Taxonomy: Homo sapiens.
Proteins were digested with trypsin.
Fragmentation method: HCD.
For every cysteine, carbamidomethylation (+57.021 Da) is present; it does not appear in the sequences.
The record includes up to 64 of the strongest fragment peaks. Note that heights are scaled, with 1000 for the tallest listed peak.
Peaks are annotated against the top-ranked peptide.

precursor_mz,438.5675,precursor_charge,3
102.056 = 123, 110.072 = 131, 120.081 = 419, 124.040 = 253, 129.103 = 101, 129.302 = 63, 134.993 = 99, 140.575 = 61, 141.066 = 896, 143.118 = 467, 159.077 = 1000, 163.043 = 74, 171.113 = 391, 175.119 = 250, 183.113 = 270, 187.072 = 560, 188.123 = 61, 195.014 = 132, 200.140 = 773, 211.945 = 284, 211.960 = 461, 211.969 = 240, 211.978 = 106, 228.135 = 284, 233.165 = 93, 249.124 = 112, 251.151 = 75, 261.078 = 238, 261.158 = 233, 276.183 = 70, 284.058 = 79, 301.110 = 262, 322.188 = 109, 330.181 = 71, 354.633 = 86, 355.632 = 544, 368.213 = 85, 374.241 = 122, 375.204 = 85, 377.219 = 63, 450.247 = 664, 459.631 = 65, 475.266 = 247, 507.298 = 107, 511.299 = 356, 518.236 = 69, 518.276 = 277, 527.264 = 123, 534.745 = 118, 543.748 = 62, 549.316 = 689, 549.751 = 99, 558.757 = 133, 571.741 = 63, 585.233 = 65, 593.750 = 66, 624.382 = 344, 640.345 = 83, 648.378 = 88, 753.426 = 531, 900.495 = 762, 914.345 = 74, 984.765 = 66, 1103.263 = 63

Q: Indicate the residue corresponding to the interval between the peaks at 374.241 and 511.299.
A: The difference is 137.058, which corresponds to histidine (H), residue mass 137.059.

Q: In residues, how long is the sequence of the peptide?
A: The peptide is 11 residues long.

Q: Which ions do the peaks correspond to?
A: y2 261.158, y3 374.241, y4 511.299, y5 624.382, y6 753.426, y6 2+ 377.219, y7 900.495, y8 2+ 507.298, b2 187.072, b3 301.110, b9 2+ 527.264, y1-H2O 129.103, y6-H2O 2+ 368.213, b9-H2O 2+ 518.276, a2 159.077, int. NLF 375.204, E immonium 102.056, H immonium 110.072, F immonium 120.081

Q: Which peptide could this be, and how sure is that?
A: GENLFEIHINK
How sure: 0.99

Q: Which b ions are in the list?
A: b2, b3 and b9.